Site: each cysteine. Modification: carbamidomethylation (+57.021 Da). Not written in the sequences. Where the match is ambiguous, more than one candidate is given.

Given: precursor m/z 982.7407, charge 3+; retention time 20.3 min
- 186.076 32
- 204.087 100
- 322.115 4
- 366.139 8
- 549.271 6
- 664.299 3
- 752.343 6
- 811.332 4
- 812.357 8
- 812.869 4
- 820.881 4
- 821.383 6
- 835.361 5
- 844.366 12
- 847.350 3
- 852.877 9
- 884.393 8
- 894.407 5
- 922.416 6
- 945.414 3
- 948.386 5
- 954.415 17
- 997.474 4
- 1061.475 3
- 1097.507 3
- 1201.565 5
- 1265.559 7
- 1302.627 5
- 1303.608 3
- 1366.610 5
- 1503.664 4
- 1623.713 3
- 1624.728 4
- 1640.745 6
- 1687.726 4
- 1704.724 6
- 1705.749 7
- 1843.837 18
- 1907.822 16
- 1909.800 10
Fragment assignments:
- HexNAc-H2O oxonium, 186.076
- HexNAc oxonium, 204.087
- b(3)-NH3, 322.115
- HexHexNAc oxonium, 366.139
- y(4), 549.271
- y(5), 664.299
- y(12)++, 752.343
- y(6), 811.332
- Y4+++, 812.357
- Y0++, 852.877
- y(7)-CH4SO, 884.393
- b(8), 894.407
- y(7), 948.386
- Y1++, 954.415
- y(8)-CH4SO, 997.474
- y(8), 1061.475
- y(10)-CH4SO, 1201.565
- y(10), 1265.559
- y(11), 1366.610
- y(12), 1503.664
- Y0, 1704.724
- Y1, 1907.822
Candidate: SNHTGFLHM(ox)DCEIK carrying about 1241 Da of N-glycan of unsettled composition (90%)
Neutral mass: 2945.200 Da

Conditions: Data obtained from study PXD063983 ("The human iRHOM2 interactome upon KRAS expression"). Organism(s): Homo sapiens. Anti-HA immunoprecipitation from DDM RIPA lysates; on-bead urea denaturation, TCEP/chloroacetamide, LysC/trypsin digest, HLB desalting; nanoLC C18 50 cm, 60 min gradient, Q Exactive DDA top10 HCD. Conditions of this sample: material: cells (anti-HA immunoprecipitate); genotype: HA-iRhom2 wild type; treatment: KRAS G12V expression; medium: DMEM high glucose with 10% FBS; extract: anti-HA pull-down, on-bead tryptic digest. The proteins had been digested by trypsin. Fragmentation: HCD; instrument: Q Exactive.